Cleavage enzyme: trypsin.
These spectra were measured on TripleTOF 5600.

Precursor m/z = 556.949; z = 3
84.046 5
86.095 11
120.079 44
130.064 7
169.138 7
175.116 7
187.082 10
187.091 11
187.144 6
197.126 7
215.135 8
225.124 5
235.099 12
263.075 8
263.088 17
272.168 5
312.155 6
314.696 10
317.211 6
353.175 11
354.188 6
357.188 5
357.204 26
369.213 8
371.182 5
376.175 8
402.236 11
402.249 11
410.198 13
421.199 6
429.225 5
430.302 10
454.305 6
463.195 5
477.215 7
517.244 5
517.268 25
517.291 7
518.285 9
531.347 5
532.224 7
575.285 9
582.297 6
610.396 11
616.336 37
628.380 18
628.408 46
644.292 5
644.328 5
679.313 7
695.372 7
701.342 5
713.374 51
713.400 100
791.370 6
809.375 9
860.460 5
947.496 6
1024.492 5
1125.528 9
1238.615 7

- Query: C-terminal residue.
  Arginine, written R.

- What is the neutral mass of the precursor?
  That works out to 1667.825 Da: (m/z − 1.00728) × 3.

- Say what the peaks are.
  713.400,y6+
120.079,Imm-F
616.336,y5+
357.204,y6++
517.268,y4+
410.198,b4-H2O+
86.095,Imm-L/I
353.175,b3-H2O+
402.249,y3+
809.375,b7+
575.285,b5+
215.135,a2+
695.372,y6-H2O+
175.116,y1+
197.126,int PV
791.370,b7-H2O+
312.155,int PVD
947.496,y8+
860.460,y7+
84.046,Imm-E-H2O
225.124,b2-H2O+

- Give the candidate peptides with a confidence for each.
  EIQGFFSFPVDNLR
Confidence: firm, 99%

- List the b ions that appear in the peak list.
  b5 and b7.

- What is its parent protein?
  Phosphoribosyl pyrophosphate synthase-associated protein 1 (PRPSAP1, Q14558), residues 139 to 152.

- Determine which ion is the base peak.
  m/z: 713.400 | Ion: y6+ | Description: the last 6 residues (PVDNLR), charge 1+

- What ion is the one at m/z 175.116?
  m/z 175.116 is due to y1+, that is, the last residue (R), charge 1+.